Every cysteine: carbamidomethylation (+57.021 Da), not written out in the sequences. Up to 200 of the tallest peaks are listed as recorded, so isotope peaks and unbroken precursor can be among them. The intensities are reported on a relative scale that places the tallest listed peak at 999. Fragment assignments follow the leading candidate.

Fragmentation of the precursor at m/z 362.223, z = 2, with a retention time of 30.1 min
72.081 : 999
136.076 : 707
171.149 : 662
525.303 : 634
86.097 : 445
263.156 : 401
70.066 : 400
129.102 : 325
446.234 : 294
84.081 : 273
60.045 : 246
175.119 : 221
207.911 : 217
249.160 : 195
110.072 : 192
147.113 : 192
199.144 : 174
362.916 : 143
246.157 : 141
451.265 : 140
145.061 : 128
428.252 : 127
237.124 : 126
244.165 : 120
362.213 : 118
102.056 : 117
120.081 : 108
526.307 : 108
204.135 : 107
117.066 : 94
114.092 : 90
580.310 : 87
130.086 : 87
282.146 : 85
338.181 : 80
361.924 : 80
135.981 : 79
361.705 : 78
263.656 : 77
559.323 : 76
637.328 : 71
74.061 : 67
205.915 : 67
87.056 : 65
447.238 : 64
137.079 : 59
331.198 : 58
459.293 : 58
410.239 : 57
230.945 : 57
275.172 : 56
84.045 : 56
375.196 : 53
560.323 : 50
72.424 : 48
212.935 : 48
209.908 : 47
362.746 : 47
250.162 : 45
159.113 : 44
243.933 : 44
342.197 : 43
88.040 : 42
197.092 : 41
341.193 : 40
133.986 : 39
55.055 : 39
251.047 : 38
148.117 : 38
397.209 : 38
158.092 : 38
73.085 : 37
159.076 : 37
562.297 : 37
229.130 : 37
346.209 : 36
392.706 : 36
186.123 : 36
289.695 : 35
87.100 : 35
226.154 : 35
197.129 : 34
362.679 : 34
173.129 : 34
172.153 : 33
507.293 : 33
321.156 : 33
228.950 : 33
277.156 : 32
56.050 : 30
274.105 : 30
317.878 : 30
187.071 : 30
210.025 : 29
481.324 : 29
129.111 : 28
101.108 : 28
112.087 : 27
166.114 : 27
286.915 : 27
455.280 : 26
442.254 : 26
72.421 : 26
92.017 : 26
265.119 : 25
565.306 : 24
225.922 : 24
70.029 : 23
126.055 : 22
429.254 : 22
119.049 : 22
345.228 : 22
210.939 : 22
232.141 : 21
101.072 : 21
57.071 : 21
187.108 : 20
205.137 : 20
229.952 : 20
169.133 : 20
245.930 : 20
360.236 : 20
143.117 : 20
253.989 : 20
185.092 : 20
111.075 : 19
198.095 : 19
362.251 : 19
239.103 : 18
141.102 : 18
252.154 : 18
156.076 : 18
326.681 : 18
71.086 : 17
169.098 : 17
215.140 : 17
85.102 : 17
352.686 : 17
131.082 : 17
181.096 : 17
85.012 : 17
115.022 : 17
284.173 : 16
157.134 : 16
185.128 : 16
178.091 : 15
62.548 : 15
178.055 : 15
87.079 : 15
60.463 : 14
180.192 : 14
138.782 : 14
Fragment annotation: imm S = 60.045, imm P = 70.066, imm V = 72.081, imm V isotope = 73.085, imm K-NH3 = 84.081, imm K = 101.108, y1-H2O = 129.102, y1-NH3 = 130.086, y1 = 147.113, y1 isotope = 148.117, a2 = 171.149, a2 isotope = 172.153, b2 = 199.144, y2-H2O = 226.154, y2 = 244.165, y5^2 = 263.156, y5^2 isotope = 263.656, internal PPS = 282.146, y3 = 331.198, y4-H2O = 410.239, y4 = 428.252, y4 isotope = 429.254, y5-H2O = 507.293, y5 = 525.303, y5 isotope = 526.307, b6-H2O = 559.323, b6-H2O isotope = 560.323
Leading candidate: VVPPSPK
Confidence in the match: firm
Modified residues: none | Calculated mass: 722.4327 Da | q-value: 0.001 | Stretches of unproven order: none

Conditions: The sample was obtained from Arabidopsis thaliana. Sample conditions: material: seedlings, GFP immunoprecipitate. The protein sample was treated with trypsin for digestion. Acquisition instrument: Q Exactive Plus.